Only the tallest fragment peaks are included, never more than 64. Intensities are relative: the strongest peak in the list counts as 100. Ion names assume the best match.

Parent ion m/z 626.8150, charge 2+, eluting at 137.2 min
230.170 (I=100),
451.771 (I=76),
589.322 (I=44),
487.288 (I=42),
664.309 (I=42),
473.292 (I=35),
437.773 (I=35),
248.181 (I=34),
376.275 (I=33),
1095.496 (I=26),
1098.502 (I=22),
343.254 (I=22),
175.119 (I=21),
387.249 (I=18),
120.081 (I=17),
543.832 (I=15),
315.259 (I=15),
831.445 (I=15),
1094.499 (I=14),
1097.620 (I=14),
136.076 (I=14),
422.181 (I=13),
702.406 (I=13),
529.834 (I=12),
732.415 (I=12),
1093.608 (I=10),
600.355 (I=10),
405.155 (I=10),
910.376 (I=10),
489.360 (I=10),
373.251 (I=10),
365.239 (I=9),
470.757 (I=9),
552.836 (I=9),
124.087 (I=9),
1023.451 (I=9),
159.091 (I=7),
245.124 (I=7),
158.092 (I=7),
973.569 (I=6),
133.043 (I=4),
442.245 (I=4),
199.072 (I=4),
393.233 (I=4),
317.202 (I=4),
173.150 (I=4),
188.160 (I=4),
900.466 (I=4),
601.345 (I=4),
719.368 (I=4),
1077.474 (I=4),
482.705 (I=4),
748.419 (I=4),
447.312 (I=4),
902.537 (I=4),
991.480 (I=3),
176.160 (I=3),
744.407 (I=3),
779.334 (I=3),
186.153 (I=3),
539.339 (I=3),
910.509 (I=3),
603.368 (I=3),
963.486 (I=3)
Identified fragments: intact tag (230.170), b3 (589.322), y5 (664.309), b1 (343.254), y1 (175.119), a1 (315.259), b5 (831.445), y3 (422.181), b4 (702.406), y3-NH3 (405.155), y7 (910.376), y2-NH3 (245.124), y1-NH3 (158.092), immonium C(cam) (133.043), b6 (991.480), y6 (779.334), a6 (963.486)
Proposed sequence: (tmt)-LMDLEC(cam)SR
Estimated confidence: secure
Other candidates: nothing close
Calculated monoisotopic mass: 1251.6154 Da; Mass error: +0.0 ppm; Intensity explained: 36%; Bond coverage: 7 of 7; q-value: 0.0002; Observed mass: 1251.615 Da

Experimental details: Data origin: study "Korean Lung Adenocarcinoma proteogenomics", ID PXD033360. Species: Homo sapiens. Experimental condition: material: lung tissue; clinical group: never-smoker lung adenocarcinoma without EGFR or ALK alteration; extract: tryptic peptides, high-pH reversed-phase fraction, global proteome; fraction: 16. Enzymatic digestion was performed using trypsin. Fragmentation was carried out by HCD, with Q Exactive as the instrument.